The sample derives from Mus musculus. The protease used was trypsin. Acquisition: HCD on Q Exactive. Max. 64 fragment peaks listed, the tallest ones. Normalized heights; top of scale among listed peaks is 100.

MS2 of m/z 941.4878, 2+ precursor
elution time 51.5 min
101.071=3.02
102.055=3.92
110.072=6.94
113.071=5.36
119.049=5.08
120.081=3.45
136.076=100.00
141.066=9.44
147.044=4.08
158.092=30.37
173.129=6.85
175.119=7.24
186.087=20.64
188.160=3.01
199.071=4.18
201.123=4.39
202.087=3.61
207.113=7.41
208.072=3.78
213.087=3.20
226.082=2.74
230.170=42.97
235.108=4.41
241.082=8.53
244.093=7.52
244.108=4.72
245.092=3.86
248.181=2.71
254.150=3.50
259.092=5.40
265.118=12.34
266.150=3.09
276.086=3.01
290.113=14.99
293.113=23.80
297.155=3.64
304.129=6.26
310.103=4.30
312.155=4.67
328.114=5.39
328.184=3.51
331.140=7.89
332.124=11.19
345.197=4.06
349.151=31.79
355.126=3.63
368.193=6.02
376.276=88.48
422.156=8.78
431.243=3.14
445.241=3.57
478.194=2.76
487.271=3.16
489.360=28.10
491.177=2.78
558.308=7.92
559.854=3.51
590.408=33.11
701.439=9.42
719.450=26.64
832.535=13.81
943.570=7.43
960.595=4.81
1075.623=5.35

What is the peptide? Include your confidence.
- NAYEESLDQLETLK[TMT6plex] 99%

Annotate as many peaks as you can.
mz,ion
376.276,y1+
489.360,y2+
590.408,y3+
719.450,y4+
832.535,y5+
960.595,y6+
1075.623,y7+
186.087,b2+
349.151,b3+
478.194,b4+
701.439,y4-H2O+
943.570,y6-NH3+
331.140,b3-H2O+
332.124,b3-NH3+
158.092,a2+
173.129,internal-SL-CO
201.123,internal-SL
207.113,internal-AY-CO
235.108,internal-AY
241.082,internal-EE-H2O
244.093,internal-DQ
259.092,internal-EE
265.118,internal-YE-CO
293.113,internal-YE
422.156,internal-YEE
101.071,imm Q
102.055,imm E
136.076,imm Y
230.170,cleaved tag

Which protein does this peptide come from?
Myosin-2 (Myh2, G3UW82), residues 1493 to 1506; it is shared, with other genes numbering 1.

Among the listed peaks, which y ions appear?
y1, y2, y3, y4, y5, y6 and y7.

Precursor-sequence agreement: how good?
That is an error of +2.1 ppm, since the calculated m/z is 941.4858.